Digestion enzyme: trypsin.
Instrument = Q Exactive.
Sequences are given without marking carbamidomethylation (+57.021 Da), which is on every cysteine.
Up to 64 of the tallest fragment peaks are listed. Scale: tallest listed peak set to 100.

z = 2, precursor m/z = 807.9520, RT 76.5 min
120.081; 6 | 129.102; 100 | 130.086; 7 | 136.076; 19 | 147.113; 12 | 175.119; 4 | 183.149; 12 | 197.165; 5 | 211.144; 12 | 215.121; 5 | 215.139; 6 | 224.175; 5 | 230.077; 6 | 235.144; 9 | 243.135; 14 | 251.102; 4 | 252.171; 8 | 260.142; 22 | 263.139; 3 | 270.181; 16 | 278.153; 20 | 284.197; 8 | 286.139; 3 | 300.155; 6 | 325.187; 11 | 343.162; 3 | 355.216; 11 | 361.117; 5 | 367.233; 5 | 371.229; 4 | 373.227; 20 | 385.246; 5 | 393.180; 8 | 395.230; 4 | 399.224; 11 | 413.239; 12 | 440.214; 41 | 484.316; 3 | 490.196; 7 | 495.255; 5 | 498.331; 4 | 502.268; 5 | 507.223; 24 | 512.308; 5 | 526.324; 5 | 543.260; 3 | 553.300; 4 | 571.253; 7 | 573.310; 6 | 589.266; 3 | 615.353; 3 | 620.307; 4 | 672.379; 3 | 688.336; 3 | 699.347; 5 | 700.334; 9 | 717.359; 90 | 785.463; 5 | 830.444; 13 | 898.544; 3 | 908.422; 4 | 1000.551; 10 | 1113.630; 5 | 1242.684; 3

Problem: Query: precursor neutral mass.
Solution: From (m/z − 1.00728) × 2 we get 1613.889 Da.

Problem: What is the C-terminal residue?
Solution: K, lysine.

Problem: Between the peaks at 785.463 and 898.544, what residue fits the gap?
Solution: The observed gap, 113.081, agrees with the residue mass of leucine or isoleucine (L/I), 113.084.

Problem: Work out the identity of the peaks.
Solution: y1 = 147.113; y2 = 278.153; y3 = 393.180; y4 = 507.223; y5 = 620.307; y6 = 717.359; y7 = 830.444; y9 = 1000.551; y10 = 1113.630; y11 = 1242.684; b2 = 260.142; b3 = 373.227; b4 = 502.268; b5 = 615.353; b6 = 672.379; b7 = 785.463; b8 = 898.544; y1-H2O = 129.102; y1-NH3 = 130.086; y4-NH3 = 490.196; y6-H2O = 699.347; y6-NH3 = 700.334; b3-H2O = 355.216; internal IP-CO = 183.149; internal IP = 211.144; internal LE-CO = 215.139; internal ND = 230.077; internal LE = 243.135; internal LGI = 284.197; internal ELG = 300.155; internal PIN = 325.187; internal IND = 343.162; internal NDM = 361.117; internal KLE = 371.229; internal LELG = 413.239; internal PIND = 440.214; internal KLEL = 484.316; internal PINDM = 571.253

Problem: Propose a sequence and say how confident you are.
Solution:
1) MKLELGIIPINDMK | confident

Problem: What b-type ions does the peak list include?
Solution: b2, b3, b4, b5, b6, b7 and b8.

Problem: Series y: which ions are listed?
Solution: y1, y2, y3, y4, y5, y6, y7, y9, y10 and y11.